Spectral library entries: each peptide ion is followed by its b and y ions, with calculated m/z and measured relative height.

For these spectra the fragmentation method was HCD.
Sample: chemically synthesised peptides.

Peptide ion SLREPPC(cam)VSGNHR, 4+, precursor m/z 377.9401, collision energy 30
Masse 175.119 Int. 292 <y1>
Masse 179.116 Int. 13 <b3(2+)>
Masse 201.123 Int. 88 <b2>
Masse 242.125 Int. 52 <y4(2+)>
Masse 243.637 Int. 61 <b4(2+)>
Masse 285.641 Int. 291 <y5(2+)>
Masse 292.164 Int. 178 <b5(2+)>
Masse 312.178 Int. 82 <y2>
Masse 335.175 Int. 88 <y6(2+)>
Masse 340.690 Int. 44 <b6(2+)>
Masse 357.224 Int. 187 <b3>
Masse 415.190 Int. 79 <y7(2+)>
Masse 426.221 Int. 61 <y3>
Masse 463.717 Int. 140 <y8(2+)>
Masse 470.239 Int. 20 <b8(2+)>
Masse 483.242 Int. 292 <y4>
Masse 486.267 Int. 455 <b4>
Masse 570.274 Int. 999 <y5>
Masse 583.320 Int. 313 <b5>
Masse 669.343 Int. 274 <y6>
Masse 829.373 Int. 192 <y7>

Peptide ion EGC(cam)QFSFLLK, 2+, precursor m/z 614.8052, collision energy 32
Masse 147.113 Int. 643 <y1>
Masse 187.071 Int. 42 <b2>
Masse 260.197 Int. 610 <y2>
Masse 347.102 Int. 151 <b3>
Masse 373.281 Int. 314 <y3>
Masse 520.349 Int. 268 <y4>
Masse 521.773 Int. 122 <y8(2+)>
Masse 607.381 Int. 796 <y5>
Masse 754.450 Int. 999 <y6>
Masse 882.508 Int. 408 <y7>
Masse 1042.539 Int. 73 <y8>
Masse 1099.560 Int. 59 <y9>

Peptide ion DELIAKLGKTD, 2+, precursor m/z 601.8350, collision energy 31
Masse 134.045 Int. 24 <y1>
Masse 235.092 Int. 218 <y2>
Masse 245.077 Int. 999 <b2>
Masse 331.198 Int. 9 <y6(2+)>
Masse 358.161 Int. 656 <b3>
Masse 363.187 Int. 53 <y3>
Masse 366.716 Int. 31 <y7(2+)>
Masse 420.209 Int. 139 <y4>
Masse 423.258 Int. 97 <y8(2+)>
Masse 471.245 Int. 124 <b4>
Masse 479.800 Int. 330 <y9(2+)>
Masse 484.792 Int. 9 <b9(2+)>
Masse 533.293 Int. 171 <y5>
Masse 535.316 Int. 155 <b10(2+)>
Masse 542.282 Int. 60 <b5>
Masse 544.322 Int. 81 <y10(2+)>
Masse 661.388 Int. 227 <y6>
Masse 670.377 Int. 21 <b6>
Masse 732.425 Int. 776 <y7>
Masse 783.461 Int. 79 <b7>
Masse 840.483 Int. 28 <b8>
Masse 845.509 Int. 416 <y8>
Masse 958.593 Int. 143 <y9>
Masse 968.578 Int. 52 <b9>

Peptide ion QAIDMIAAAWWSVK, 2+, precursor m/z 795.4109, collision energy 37
Masse 147.113 Int. 462 <y1>
Masse 200.103 Int. 876 <b2>
Masse 246.181 Int. 267 <y2>
Masse 313.187 Int. 487 <b3>
Masse 333.213 Int. 773 <y3>
Masse 428.214 Int. 151 <b4>
Masse 519.293 Int. 999 <y4>
Masse 559.254 Int. 70 <b5>
Masse 705.372 Int. 485 <y5>
Masse 776.409 Int. 324 <y6>
Masse 847.446 Int. 467 <y7>
Masse 885.450 Int. 59 <b9>
Masse 918.483 Int. 832 <y8>
Masse 1031.567 Int. 287 <y9>
Masse 1162.608 Int. 156 <y10>
Masse 1390.719 Int. 57 <y12>

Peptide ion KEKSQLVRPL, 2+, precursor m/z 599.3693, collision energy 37
Masse 229.155 Int. 248 <y2>
Masse 258.145 Int. 109 <b2>
Masse 385.256 Int. 217 <y3>
Masse 484.324 Int. 188 <y4>
Masse 597.408 Int. 158 <y5>
Masse 725.467 Int. 299 <y6>
Masse 812.499 Int. 999 <y7>
Masse 940.594 Int. 631 <y8>
Masse 1069.636 Int. 677 <y9>

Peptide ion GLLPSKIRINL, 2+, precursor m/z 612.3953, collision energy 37
Masse 132.102 Int. 32 <y1>
Masse 171.113 Int. 157 <b2>
Masse 246.145 Int. 8 <y2>
Masse 284.197 Int. 26 <b3>
Masse 378.758 Int. 25 <y6(2+)>
Masse 422.274 Int. 53 <y7(2+)>
Masse 470.801 Int. 418 <y8(2+)>
Masse 515.330 Int. 55 <y4>
Masse 527.343 Int. 62 <y9(2+)>
Masse 583.885 Int. 9 <y10(2+)>
Masse 628.414 Int. 130 <y5>
Masse 756.509 Int. 134 <y6>
Masse 843.541 Int. 299 <y7>
Masse 940.594 Int. 999 <y8>
Masse 1053.678 Int. 45 <y9>

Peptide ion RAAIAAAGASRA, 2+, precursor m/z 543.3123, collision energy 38
Masse 228.146 Int. 108 <b2>
Masse 246.156 Int. 211 <y2>
Masse 299.183 Int. 119 <b3>
Masse 313.193 Int. 243 <b7(2+)>
Masse 333.188 Int. 155 <y3>
Masse 341.703 Int. 304 <b8(2+)>
Masse 377.222 Int. 72 <b9(2+)>
Masse 412.267 Int. 171 <b4>
Masse 461.247 Int. 262 <y5>
Masse 483.304 Int. 236 <b5>
Masse 498.789 Int. 865 <b11(2+)>
Masse 532.284 Int. 326 <y6>
Masse 554.341 Int. 613 <b6>
Masse 603.321 Int. 565 <y7>
Masse 625.378 Int. 448 <b7>
Masse 674.358 Int. 886 <y8>
Masse 682.399 Int. 912 <b8>
Masse 753.437 Int. 642 <b9>
Masse 787.442 Int. 453 <y9>
Masse 840.469 Int. 452 <b10>
Masse 858.479 Int. 999 <y10>
Masse 929.516 Int. 786 <y11>

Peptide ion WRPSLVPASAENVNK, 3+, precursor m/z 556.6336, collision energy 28
Masse 147.113 Int. 149 <y1>
Masse 261.156 Int. 60 <y2>
Masse 320.682 Int. 23 <b5(2+)>
Masse 343.188 Int. 36 <b2>
Masse 370.216 Int. 83 <b6(2+)>
Masse 418.742 Int. 56 <b7(2+)>
Masse 454.261 Int. 36 <b8(2+)>
Masse 465.238 Int. 999 <y9(2+)>
Masse 474.267 Int. 40 <y4>
Masse 514.772 Int. 16 <y10(2+)>
Masse 527.273 Int. 22 <b4>
Masse 603.310 Int. 111 <y5>
Masse 640.357 Int. 502 <b5>
Masse 674.347 Int. 81 <y6>
Masse 704.373 Int. 27 <b13(2+)>
Masse 739.425 Int. 814 <b6>
Masse 741.407 Int. 28 <y14(2+)>
Masse 761.379 Int. 284 <y7>
Masse 761.394 Int. 284 <b14(2+)>
Masse 832.416 Int. 136 <y8>
Masse 907.515 Int. 47 <b8>
Masse 929.469 Int. 362 <y9>

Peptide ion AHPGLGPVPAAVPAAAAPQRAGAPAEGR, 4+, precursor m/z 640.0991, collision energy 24
Masse 209.103 Int. 13 <b2>
Masse 232.140 Int. 10 <y2>
Masse 265.140 Int. 3 <y5(2+)>
Masse 315.672 Int. 18 <b7(2+)>
Masse 365.206 Int. 9 <b8(2+)>
Masse 413.732 Int. 19 <b9(2+)>
Masse 449.251 Int. 74 <b10(2+)>
Masse 484.769 Int. 222 <b11(2+)>
Masse 497.599 Int. 498 <y16(3+)>
Masse 529.273 Int. 4 <y5>
Masse 530.622 Int. 26 <y17(3+)>
Masse 533.283 Int. 17 <b6>
Masse 534.303 Int. 115 <b12(2+)>
Masse 555.294 Int. 39 <y11(2+)>
Masse 582.830 Int. 7 <b13(2+)>
Masse 590.813 Int. 29 <y12(2+)>
Masse 610.331 Int. 69 <y20(3+)>
Masse 610.676 Int. 69 <b20(3+)>
Masse 618.348 Int. 5 <b14(2+)>
Masse 626.331 Int. 46 <y13(2+)>
Masse 630.336 Int. 3 <b7>
Masse 653.867 Int. 5 <b15(2+)>
Masse 661.850 Int. 70 <y14(2+)>
Masse 689.385 Int. 6 <b16(2+)>
Masse 697.368 Int. 52 <y15(2+)>
Masse 724.904 Int. 4 <b17(2+)>
Masse 728.369 Int. 2 <y8>
Masse 729.404 Int. 109 <b8>
Masse 745.895 Int. 999 <y16(2+)>
Masse 783.764 Int. 15 <y26(3+)>
Masse 795.429 Int. 29 <y17(2+)>
Masse 830.948 Int. 21 <y18(2+)>
Masse 866.466 Int. 11 <y19(2+)>
Masse 897.494 Int. 17 <b10>
Masse 914.992 Int. 31 <y20(2+)>
Masse 915.510 Int. 34 <b20(2+)>
Masse 968.531 Int. 99 <b11>
Masse 1067.600 Int. 110 <b12>

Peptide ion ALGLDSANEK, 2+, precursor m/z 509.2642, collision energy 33
Masse 147.113 Int. 44 <y1>
Masse 185.128 Int. 300 <b2>
Masse 242.150 Int. 195 <b3>
Masse 276.155 Int. 34 <y2>
Masse 355.234 Int. 8 <b4>
Masse 388.693 Int. 9 <y7(2+)>
Masse 390.198 Int. 120 <y3>
Masse 461.235 Int. 68 <y4>
Masse 473.746 Int. 15 <y9(2+)>
Masse 548.267 Int. 206 <y5>
Masse 663.294 Int. 392 <y6>
Masse 776.378 Int. 136 <y7>
Masse 833.400 Int. 999 <y8>
Masse 946.484 Int. 23 <y9>

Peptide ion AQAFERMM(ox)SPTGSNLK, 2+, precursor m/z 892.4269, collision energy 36
Masse 147.113 Int. 966 <y1>
Masse 200.103 Int. 999 <b2>
Masse 260.197 Int. 640 <y2>
Masse 271.140 Int. 473 <b3>
Masse 374.240 Int. 255 <y3>
Masse 461.272 Int. 108 <y4>
Masse 518.293 Int. 371 <y5>
Masse 703.352 Int. 151 <b6>
Masse 716.394 Int. 375 <y7>
Masse 834.393 Int. 309 <b7>
Masse 950.461 Int. 107 <y9>
Masse 981.428 Int. 99 <b8>
Masse 1068.460 Int. 276 <b9>